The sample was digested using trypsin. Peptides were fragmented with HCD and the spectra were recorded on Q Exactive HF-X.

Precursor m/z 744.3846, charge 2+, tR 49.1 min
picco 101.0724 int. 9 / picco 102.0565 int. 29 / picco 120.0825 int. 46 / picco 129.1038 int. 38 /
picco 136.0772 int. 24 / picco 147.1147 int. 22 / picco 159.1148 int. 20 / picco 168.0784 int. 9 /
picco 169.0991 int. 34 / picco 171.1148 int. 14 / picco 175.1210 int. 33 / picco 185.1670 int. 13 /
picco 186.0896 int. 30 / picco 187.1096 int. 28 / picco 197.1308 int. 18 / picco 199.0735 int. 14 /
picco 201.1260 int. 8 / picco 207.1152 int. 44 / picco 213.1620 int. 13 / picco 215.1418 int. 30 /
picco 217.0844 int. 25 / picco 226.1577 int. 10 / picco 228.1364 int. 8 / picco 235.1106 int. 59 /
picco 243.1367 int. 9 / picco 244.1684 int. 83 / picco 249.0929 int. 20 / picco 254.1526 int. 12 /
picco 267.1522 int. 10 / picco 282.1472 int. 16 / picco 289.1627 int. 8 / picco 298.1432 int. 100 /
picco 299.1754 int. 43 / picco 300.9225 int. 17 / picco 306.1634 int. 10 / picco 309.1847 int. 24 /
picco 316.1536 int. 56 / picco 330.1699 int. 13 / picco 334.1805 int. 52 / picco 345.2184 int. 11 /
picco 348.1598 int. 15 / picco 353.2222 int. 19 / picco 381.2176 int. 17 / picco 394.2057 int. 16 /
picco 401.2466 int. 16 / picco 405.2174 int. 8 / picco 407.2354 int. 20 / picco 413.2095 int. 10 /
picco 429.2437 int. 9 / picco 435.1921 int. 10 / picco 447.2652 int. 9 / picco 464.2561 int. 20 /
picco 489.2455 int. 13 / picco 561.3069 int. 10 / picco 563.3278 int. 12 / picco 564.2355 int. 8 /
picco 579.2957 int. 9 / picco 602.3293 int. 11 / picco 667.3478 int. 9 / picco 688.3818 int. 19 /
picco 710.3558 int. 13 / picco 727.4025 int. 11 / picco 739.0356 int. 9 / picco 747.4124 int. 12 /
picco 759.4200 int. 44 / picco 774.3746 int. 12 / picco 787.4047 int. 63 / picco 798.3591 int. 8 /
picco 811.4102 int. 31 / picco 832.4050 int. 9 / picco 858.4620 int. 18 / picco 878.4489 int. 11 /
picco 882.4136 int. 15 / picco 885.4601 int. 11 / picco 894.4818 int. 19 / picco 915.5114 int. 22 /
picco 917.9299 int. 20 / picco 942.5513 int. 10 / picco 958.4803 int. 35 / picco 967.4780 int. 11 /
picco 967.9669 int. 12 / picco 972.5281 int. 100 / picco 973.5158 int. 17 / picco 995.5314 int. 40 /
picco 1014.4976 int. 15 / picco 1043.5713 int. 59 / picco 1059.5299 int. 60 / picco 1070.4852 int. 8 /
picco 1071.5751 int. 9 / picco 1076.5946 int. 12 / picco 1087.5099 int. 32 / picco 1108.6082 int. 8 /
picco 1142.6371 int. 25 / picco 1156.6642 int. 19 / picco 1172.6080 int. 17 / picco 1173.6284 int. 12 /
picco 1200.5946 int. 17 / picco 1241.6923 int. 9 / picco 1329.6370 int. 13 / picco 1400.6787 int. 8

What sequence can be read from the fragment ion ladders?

At charge 2+, a precursor m/z of 744.3846 gives a neutral mass of 1486.755 Da.

Stepping through the y ions from the C-terminus, beginning from water plus a proton (19.018):
y1 147.1147: +128.0969 = K
y2 244.1684: +97.0537 = P
y3 407.2354: +163.0670 = Y
y4 464.2561: +57.0207 = G
y5 563.3278: +99.0717 = V
y6 710.3558: +147.0280 = M(+15.99)
y7 811.4102: +101.0544 = T
y8 958.4803: +147.0701 = F
y9 1059.5299: +101.0496 = T
y10 1172.6080: +113.0781 = L/I
Last y -> MH+ (whole peptide): 315.15 = a gap, left open

From a start of one proton (1.007), the b ions read from the N-terminal end:
b2 187.1096: +186.1023 = a gap (could be S + V, in either order)
b3 316.1536: +129.0440 = E
b4 429.2437: +113.0901 = L/I

So far the sequence reads [186.1023 Da]ELTFTM[+15.9949]VGYPK, with masses in place of the unread parts. I and L are not distinguished.

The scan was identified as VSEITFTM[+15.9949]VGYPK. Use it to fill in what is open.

186.1023: VS, 186.100 by calculation
Total: 1486.738 Da calculated, 1486.755 Da from the precursor.

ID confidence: 0.99
Annotated peaks: imm E 102.0565, imm F 120.0825, y1-H2O 129.1038, imm Y 136.0772, y1 147.1147, a2 159.1148, b2-H2O 169.0991, b2 187.1096, y2-H2O 226.1577, y2 244.1684, b3-H2O 298.1432, b3 316.1536, int. SEI 330.1699, int. TM[+15.9949]V 348.1598, a4 401.2466, y3 407.2354, b4 429.2437, y4 464.2561, y5 563.3278, y6 710.3558, y7-CH4SO 747.4124, y7 811.4102, y8-CH4SO 894.4818, y8 958.4803, y9-CH4SO 995.5314, y9 1059.5299, y10-CH4SO 1108.6082, y10 1172.6080